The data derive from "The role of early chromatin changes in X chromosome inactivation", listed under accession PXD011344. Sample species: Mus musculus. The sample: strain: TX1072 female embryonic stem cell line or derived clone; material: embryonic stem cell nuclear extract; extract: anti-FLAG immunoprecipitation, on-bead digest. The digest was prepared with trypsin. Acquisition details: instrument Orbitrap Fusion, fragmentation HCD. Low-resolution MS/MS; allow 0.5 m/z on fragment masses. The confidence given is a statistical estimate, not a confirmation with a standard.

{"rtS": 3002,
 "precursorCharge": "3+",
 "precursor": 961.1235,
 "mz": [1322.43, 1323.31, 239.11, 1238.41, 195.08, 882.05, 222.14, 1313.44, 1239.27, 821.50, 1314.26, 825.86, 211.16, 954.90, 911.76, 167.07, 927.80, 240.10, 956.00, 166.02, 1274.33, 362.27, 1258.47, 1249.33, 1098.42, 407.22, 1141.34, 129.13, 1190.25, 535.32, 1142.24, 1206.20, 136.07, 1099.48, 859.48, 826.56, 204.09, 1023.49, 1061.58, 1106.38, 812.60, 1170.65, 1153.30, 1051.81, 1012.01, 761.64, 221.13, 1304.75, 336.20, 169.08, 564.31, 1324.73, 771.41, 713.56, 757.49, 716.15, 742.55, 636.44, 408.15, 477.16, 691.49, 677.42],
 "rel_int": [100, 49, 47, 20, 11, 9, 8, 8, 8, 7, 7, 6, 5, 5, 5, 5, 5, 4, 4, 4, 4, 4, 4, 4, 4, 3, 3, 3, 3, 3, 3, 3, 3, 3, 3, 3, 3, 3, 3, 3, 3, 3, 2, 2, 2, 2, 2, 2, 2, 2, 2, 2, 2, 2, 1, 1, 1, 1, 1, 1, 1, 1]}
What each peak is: y24(2+) (1322.43), b2 (239.11), y22(2+) (1238.41), b4-H2O(2+) (195.08), y24(3+) (882.05), b2-NH3 (222.14), y24-H2O(2+) or y24-NH3(2+) (1313.44), y8 (821.50), a2 (211.16), y3 (362.27), b4 (407.22), y1-H2O (129.13), b4(2+) (204.09), y10 (1023.49), y11 (1170.65), b2-H2O (221.13), b3 (336.20), y5 (564.31), b4 M+1 (408.15), y6 (677.42)
Assignment: THPAPSMGSLRNEFWFSDGSLSDKSK (confident)
Modified residues: none; Chemical formula: C126H189N35O41S; Bond coverage: 9 of 25; Source protein: Signal-induced proliferation-associated 1-like protein 2 (Sipa1l2, Q80TE4); Taxon: Mus musculus; Precursor neutral mass: 2880.349 Da; Residues whose order the peaks leave open: T1-H2, P5-W15, S17-D18, G19-S20, S22-D23, K24-K26